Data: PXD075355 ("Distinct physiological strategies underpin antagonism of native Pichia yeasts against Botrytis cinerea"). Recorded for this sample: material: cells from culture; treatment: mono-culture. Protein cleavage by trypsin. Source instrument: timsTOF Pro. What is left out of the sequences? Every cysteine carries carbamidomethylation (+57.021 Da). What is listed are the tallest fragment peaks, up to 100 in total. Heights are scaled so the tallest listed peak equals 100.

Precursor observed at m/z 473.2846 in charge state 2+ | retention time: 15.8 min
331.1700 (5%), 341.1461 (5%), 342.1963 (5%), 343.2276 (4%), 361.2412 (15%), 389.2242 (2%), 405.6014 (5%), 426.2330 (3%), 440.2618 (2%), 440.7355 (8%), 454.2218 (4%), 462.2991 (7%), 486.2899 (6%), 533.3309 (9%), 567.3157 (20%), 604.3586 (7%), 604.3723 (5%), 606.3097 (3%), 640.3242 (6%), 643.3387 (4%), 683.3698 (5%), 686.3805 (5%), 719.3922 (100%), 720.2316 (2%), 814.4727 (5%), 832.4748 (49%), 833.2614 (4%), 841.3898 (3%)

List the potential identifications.
ILDAATITK
Assignment confidence: confident

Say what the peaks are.
b3 342.1963; y3-H2O 343.2276; y3 361.2412; y4 462.2991; y5 533.3309; b6-H2O 567.3157; y6 604.3723; y7 719.3922; y8-H2O 814.4727; y8 832.4748

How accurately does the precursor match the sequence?
Calculated m/z 473.2844 implies an error of +0.4 ppm.

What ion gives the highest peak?
That's y7 at m/z 719.3922, in other words the last 7 residues (DAATITK), charge 1+.